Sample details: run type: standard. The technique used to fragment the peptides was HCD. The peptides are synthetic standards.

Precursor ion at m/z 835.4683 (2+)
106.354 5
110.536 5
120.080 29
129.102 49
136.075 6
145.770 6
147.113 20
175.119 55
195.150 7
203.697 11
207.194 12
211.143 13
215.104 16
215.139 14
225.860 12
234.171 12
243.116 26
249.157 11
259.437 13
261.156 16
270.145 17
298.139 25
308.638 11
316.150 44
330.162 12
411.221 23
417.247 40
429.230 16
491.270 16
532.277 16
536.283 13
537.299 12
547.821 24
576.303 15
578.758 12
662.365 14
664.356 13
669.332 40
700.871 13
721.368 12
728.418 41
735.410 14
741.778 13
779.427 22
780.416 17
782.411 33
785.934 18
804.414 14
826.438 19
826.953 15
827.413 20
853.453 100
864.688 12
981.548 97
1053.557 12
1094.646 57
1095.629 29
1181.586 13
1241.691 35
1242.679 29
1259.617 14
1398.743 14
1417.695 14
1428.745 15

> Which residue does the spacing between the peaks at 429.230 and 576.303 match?
The interval measures 147.073 and matches phenylalanine (F), residue mass 147.068.

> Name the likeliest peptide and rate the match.
#1 VDTLFLKAIHDLER (confidence 99%)

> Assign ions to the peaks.
853.453 y7, 981.548 y8, 1094.646 y9, 175.119 y1, 316.150 b3, 728.418 y12++, 669.332 y5, 417.247 y3, 1241.691 y10, 782.411 y6, 120.080 imm(F), 298.139 b3-H2O, 547.821 y9++, 411.221 b4-H2O, 785.934 y13++, 532.277 y4, 429.230 b4, 215.104 b2, 491.270 y8++, 826.953 prec-NH3++, 576.303 b5, 215.139 TL internal

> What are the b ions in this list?
b2, b3, b4 and b5.

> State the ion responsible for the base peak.
What appears at m/z 853.453 is y7, namely the last 7 residues (AIHDLER), charge 1+.

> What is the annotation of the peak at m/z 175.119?
At m/z 175.119 the ion is y1, which denotes the last residue (R), charge 1+.

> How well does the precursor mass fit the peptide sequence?
The calculated m/z equals 835.4672; accordingly, the error equals +1.3 ppm.